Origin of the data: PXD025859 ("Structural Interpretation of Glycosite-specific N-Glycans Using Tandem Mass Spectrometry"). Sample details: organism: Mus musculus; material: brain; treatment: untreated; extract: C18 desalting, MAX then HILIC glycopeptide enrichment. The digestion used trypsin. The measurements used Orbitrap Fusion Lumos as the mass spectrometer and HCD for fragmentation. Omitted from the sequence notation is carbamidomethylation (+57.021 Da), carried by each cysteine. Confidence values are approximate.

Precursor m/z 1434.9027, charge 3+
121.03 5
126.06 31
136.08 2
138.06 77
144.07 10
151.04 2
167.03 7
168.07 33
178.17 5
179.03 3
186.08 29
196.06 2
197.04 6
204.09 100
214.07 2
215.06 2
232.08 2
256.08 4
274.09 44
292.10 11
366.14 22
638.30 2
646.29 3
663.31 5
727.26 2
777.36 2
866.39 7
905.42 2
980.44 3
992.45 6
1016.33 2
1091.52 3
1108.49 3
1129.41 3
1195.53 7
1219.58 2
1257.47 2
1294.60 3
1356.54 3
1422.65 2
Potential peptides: none found